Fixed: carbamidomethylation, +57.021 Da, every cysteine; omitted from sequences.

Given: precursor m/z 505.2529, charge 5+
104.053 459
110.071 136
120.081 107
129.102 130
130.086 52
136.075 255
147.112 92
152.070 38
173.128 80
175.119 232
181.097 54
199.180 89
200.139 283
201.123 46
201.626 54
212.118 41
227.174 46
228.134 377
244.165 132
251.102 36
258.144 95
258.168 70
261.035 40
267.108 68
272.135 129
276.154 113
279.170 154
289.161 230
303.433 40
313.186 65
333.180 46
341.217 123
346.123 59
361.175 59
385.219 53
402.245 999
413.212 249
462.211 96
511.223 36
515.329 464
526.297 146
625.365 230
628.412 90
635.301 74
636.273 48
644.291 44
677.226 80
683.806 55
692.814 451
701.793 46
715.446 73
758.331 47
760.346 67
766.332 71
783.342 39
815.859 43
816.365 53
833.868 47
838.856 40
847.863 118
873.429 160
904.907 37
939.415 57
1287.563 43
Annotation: M immonium at 104.053, Y immonium at 136.075, LS-CO internal at 173.128, y1 at 175.119, LI-CO internal at 199.180, LN-CO internal at 200.139, LS internal at 201.123, y3^2 at 201.626, LI internal at 227.174, LN internal at 228.134, y4^2 at 258.168, y2-NH3 at 272.135, y2 at 289.161, ILN internal at 341.217, ESE internal at 346.123, y3-NH3 at 385.219, y3 at 402.245, b13^3 at 511.223, y4 at 515.329, y5 at 628.412, b11^2 at 644.291, y6 at 715.446, b13^2 at 766.332, b14-H2O^2 at 838.856, b14^2 at 847.863, b16-NH3^2 at 939.415, b11 at 1287.563
Call: TKPESERMPCAEDYLSLILNR
Probability: 90%
Modified residues: only the fixed ones; Chemical formula: C107H176N30O36S2; Theoretical neutral mass: 2521.2305 Da; Backbone bonds with an ion: 9 of 20; Precursor neutral mass: 2521.228 Da

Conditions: Enzyme: trypsin. For these measurements the instrument was Q Exactive HF-X.